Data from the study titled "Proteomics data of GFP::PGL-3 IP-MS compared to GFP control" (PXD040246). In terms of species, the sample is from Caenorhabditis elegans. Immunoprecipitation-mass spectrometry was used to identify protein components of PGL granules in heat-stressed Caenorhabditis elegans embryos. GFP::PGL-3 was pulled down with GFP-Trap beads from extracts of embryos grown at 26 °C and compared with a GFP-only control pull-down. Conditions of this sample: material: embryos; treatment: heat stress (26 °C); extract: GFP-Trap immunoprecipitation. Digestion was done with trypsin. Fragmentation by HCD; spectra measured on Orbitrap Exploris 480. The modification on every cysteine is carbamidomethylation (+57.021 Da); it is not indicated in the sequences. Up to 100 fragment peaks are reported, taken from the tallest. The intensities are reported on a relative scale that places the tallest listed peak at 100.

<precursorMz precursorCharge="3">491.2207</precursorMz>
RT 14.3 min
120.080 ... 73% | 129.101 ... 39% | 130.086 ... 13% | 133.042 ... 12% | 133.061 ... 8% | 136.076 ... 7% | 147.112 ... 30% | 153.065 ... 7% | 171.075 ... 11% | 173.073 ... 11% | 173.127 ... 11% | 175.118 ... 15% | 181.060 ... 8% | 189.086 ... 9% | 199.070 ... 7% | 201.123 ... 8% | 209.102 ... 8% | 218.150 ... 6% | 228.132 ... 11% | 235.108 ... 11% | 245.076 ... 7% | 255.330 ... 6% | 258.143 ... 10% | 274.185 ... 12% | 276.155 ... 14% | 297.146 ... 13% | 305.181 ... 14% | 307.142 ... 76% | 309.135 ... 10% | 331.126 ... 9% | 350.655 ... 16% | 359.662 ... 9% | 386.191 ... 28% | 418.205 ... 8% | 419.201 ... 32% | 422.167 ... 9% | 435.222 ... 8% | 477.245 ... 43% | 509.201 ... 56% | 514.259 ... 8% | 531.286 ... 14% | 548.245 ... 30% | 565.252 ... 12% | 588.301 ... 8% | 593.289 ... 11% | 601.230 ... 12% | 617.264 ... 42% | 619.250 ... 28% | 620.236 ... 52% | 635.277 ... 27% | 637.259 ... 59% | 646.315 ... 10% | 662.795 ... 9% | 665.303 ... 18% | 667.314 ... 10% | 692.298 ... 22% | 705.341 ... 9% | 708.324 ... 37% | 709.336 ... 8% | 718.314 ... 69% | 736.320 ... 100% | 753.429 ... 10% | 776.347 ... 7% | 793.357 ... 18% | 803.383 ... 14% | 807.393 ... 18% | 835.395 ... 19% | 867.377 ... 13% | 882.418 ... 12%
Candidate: RFDESTVQSDCK
P(correct): 0.99
Monoisotopic mass: 1470.6409 Da
Mass error: -0.4 ppm
Bond coverage: 9 of 11
Protein's organism: Caenorhabditis elegans
Order not fixed by the main ion series: R1-D3
Annotated peaks: 736.32 is b6, 307.14 is y2, 120.08 is immonium F, 718.31 is b6-H2O, 637.26 is y5, 509.20 is y4, 620.24 is y5-NH3, 617.26 is b5-H2O, 129.10 is y1-H2O, 708.32 is a6, 419.20 is b3, 147.11 is y1, 548.25 is b4, 619.25 is y5-H2O, 635.28 is b5, 835.40 is b7, 807.39 is a7, 130.09 is y1-NH3, 133.04 is immonium C(cam), 173.13 is int TV-CO, 171.08 is int ST-H2O, 228.13 is int VQ, 309.14 is b5-H2O++, 189.09 is int ST, 422.17 is y3, 331.13 is int QSD, 359.66 is b6-H2O++, 418.21 is b7++, 201.12 is int TV, 245.08 is int DE